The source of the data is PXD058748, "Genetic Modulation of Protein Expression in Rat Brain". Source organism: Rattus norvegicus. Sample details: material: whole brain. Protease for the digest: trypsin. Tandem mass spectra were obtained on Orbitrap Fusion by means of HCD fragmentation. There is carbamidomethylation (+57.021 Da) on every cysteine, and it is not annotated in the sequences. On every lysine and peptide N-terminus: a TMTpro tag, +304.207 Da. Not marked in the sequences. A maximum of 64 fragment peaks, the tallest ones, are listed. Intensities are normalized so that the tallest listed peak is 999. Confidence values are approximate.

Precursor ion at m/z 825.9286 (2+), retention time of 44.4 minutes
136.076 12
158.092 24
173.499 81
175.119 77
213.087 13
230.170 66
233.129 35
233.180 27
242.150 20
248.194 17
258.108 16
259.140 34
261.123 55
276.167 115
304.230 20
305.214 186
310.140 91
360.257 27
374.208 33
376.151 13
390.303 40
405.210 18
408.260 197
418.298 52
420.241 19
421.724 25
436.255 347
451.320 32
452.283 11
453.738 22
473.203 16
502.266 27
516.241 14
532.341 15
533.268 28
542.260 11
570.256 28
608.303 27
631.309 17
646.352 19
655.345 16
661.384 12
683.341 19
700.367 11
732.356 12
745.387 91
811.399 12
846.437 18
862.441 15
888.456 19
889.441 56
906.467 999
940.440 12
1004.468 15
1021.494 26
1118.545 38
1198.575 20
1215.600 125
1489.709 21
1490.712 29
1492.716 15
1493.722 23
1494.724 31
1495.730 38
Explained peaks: 175.119 (y1 +R), 276.167 (y2 +T), 405.210 (y3 +E), 533.268 (y4 +Q), 646.352 (y5 +L), 906.467 (y7 +PY), 453.738 (y7++), 1021.494 (y8 +D), 1118.545 (y9 +P), 1215.600 (y10 +P), 608.303 (y10++), 436.255 (b1 +M), 745.387 (b4 +PPD), 158.092 (y1-NH3), 259.140 (y2-NH3), 516.241 (y4-NH3), 888.456 (y7-H2O), 889.441 (y7-NH3), 1004.468 (y8-NH3), 1198.575 (y10-NH3), 408.260 (a1), 213.087 (PD internal), 233.129 (PY-CO internal), 242.150 (LQ internal), 258.108 (QE internal), 261.123 (PY internal), 310.140 (PPD internal), 374.208 (PYL internal), 376.151 (DPY internal), 473.203 (PDPY internal), 502.266 (PYLQ internal), 570.256 (PPDPY internal), 631.309 (PYLQE internal), 683.341 (PPDPYL internal), 732.356 (PYLQET internal), 136.076 (Imm-Y), 305.214 (intact tag)
Match: MPPDPYLQETR, very strong, 99%
Modified residues: only the fixed ones | Chemical formula: C67[13C]7H116N16[15N]2O22S | Theoretical neutral mass: 1649.8408 Da | Precursor mass error: +1.1 ppm | Intensity explained: 81% | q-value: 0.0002 | Source protein: Proline-rich transmembrane protein 1 (Prrt1, Q6MG82) | Taxon: Rattus norvegicus